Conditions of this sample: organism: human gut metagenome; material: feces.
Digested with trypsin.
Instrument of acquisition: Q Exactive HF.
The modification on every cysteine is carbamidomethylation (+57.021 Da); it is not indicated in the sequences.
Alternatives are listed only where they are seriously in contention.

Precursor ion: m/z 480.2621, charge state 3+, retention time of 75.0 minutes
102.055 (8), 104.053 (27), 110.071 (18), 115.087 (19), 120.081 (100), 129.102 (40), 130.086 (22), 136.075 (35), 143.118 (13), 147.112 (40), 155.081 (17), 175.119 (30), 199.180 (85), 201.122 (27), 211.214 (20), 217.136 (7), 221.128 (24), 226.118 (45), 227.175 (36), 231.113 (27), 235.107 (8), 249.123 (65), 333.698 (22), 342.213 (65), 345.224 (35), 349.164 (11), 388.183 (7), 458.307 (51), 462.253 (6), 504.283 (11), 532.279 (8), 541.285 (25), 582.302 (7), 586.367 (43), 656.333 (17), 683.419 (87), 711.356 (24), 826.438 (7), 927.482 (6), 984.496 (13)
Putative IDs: {"LIMPGTGIGHLSDK": "very high, 99%"}
PTMs: none
Theoretical neutral mass: 1437.7650 Da
Matched intensity: 31%
Cleavages seen: 9 of 13
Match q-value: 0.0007
Precursor neutral mass: 1437.764 Da
Residues the ladder does not order: G7-I8, G9-H10, S12-D13
Assignments:
  104.053 immonium M
  110.071 immonium H
  129.102 y1-H2O
  130.086 y1-NH3
  147.112 y1
  199.180 a2
  227.175 b2
  349.164 y3
  462.253 y4
  532.279 y11-H2O++
  541.285 y11++
  656.333 y6
  826.438 y8
  927.482 y9
  984.496 y10